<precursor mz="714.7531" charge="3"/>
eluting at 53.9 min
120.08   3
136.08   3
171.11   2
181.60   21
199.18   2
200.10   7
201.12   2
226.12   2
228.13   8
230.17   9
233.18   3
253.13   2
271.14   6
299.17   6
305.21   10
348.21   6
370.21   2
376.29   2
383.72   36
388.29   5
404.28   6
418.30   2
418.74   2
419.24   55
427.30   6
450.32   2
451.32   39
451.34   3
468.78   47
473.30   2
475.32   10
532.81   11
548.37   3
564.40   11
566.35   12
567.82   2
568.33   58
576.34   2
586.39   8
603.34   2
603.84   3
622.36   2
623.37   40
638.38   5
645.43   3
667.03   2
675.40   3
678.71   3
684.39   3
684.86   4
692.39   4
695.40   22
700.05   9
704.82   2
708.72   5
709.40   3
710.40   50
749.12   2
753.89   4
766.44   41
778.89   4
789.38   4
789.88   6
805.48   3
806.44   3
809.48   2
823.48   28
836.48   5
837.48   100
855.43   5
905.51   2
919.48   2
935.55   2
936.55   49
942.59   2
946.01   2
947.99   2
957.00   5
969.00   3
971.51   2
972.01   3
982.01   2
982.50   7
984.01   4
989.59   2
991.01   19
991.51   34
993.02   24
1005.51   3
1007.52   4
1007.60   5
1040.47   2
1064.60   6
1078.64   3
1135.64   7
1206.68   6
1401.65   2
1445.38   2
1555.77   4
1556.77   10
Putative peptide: [TMTpro]-VAYGAAVQAAILSGDK[TMTpro]
Assignment confidence: very high
Modifications: a TMTpro tag on the N-terminus and a TMTpro tag on K16 | Molecular formula: C84[13C]14H162N20[15N]4O28 | Bonds covered: 15 of 15 | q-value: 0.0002 | Protein match: Heat shock cognate 71 kDa protein (Hspa8, P63017) | Precursor neutral mass: 2141.237 Da | Residues whose order the peaks leave open: none
Assignments: 451.32 y1, 566.35 y2, 623.37 y3, 710.40 y4, 823.48 y5, 1007.60 y7, 1078.64 y8, 404.28 b1, 475.32 b2, 638.38 b3, 695.40 b4, 766.44 b5, 837.48 b6, 936.55 b7, 1064.60 b8, 1135.64 b9, 1206.68 b10, 692.39 y4-H2O, 805.48 y5-H2O, 989.59 y7-H2O, 376.29 a1, 809.48 a6, 171.11 int(AV), 200.10 int(QA), 201.12 int(LS), 228.13 int(VQ), 271.14 int(QAA), 299.17 int(AVQ), 370.21 int(AAVQ), 136.08 immonium Y, 305.21 cleaved tag

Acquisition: Sample source (organism): Mus musculus. Conditions of this sample: multiplex: pooled TMTpro-16plex channels of mixed experimental conditions. Protease for the digest: trypsin. The mass spectrometer used was Orbitrap Eclipse, with HCD as the fragmentation method.